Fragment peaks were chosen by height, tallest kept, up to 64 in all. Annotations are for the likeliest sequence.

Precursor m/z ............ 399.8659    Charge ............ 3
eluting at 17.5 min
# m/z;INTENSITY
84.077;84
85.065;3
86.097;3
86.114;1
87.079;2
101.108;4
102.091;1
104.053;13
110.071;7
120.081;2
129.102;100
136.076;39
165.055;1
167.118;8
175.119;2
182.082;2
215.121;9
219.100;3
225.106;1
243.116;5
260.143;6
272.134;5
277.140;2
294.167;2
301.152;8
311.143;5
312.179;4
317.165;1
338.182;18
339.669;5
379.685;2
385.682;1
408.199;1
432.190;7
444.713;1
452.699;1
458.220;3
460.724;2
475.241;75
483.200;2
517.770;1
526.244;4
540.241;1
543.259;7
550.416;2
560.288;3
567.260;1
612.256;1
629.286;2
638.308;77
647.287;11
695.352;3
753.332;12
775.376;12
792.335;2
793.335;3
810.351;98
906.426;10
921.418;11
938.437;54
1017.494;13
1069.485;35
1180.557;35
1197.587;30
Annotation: y1 +Y at 182.082; y2 +R at 338.182; y3 +H at 475.241; y4 +Y at 638.308; y5 +D at 753.332; y6 +G at 810.351; y7 +K at 938.437; y8 +M at 1069.485; b2 +KM at 260.143; b5 +KGD at 560.288; y3-NH3 at 458.220; y4-NH3++ at 311.143; y6-H2O at 792.335; y6-NH3 at 793.335; y7-NH3 at 921.418; y7-H2O++ at 460.724; y8-H2O++ at 526.244; b2-NH3 at 243.116; b5-NH3 at 543.259; b5-NH3++ at 272.134; a1 at 101.108; precursor at 1197.587; int(HR) at 294.167; int(KGD) at 301.152; int(MKG) at 317.165; int(MKGD) at 432.190; Imm-M at 104.053; Imm-H at 110.071; Imm-Y at 136.076
Ranked matches:
1. KMKGDYHRY 99%
Modified residues: none
Calculated monoisotopic mass: 1196.5761 Da
Matched intensity: 62%
Cleavages seen: 8 of 8
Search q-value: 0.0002
Protein match: 14-3-3 protein epsilon (YWHAE, P62258)
Residues: 123-131
Residues the ladder does not order: none

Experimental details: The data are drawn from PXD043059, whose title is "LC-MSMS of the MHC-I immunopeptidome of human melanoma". Sample organism: Homo sapiens. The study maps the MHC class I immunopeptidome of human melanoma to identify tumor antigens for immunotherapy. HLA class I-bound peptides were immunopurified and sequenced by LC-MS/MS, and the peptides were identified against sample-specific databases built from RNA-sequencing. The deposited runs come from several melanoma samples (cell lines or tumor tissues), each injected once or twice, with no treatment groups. Recorded for this sample: extract: MHC class I immunoprecipitated peptides. A protease was not used on the sample before the peptides were measured. Data were collected on orbitrap.